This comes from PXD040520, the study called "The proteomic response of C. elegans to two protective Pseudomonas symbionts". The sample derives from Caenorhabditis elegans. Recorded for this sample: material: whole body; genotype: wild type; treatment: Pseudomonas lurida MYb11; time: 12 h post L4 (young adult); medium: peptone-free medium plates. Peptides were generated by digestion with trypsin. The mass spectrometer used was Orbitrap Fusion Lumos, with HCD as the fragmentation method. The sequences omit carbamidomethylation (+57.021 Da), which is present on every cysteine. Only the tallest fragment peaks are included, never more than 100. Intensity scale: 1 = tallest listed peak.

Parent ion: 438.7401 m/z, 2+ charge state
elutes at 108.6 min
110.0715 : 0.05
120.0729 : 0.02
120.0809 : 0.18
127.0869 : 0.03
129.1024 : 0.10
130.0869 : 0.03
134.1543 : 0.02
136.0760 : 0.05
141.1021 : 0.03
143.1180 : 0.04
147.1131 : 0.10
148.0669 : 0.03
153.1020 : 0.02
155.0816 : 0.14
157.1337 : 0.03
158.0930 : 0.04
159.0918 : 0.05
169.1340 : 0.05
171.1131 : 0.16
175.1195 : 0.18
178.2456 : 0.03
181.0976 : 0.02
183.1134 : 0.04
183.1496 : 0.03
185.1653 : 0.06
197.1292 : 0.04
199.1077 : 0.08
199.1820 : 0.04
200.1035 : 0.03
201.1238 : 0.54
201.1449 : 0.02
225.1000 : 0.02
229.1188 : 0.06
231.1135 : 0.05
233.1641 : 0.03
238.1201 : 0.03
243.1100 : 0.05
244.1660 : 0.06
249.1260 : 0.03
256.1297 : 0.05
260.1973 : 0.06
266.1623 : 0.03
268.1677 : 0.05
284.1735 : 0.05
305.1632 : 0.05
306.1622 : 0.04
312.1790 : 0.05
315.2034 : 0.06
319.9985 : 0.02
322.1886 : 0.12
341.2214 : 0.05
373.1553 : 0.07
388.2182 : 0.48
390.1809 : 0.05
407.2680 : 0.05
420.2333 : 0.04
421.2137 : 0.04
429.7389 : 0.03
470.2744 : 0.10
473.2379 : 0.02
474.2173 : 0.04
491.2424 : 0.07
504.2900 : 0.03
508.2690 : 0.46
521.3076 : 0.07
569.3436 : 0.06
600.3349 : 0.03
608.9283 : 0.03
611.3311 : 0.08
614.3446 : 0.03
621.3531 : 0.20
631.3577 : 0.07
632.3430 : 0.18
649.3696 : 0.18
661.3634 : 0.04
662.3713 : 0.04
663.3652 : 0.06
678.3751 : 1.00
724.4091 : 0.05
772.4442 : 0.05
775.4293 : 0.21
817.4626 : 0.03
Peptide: TPGIWFR (confidence 99%)
Mods: none; Chemical formula: C43H61N11O9; Calculated mass: 875.4654 Da; Precursor error: +0.3 ppm; Matched intensity: 51%; Bonds covered: 6 of 6; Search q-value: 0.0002; From protein: Twitchin (unc-22, Q23551); Residues: 1431-1437; Residues the ladder does not order: none
Fragment matches:
120.0809: imm F
127.0869: PG-CO internal
155.0816: PG internal
158.0930: y1-NH3
159.0918: imm W
171.1131: a2
175.1195: y1
181.0976: b2-H2O
199.1077: b2
238.1201: b3-H2O
256.1297: b3
268.1677: PGI internal
305.1632: y2-NH3
322.1886: y2
388.2182: y6++
429.7389: p-H2O++
491.2424: y3-NH3
508.2690: y3
621.3531: y4
678.3751: y5
775.4293: y6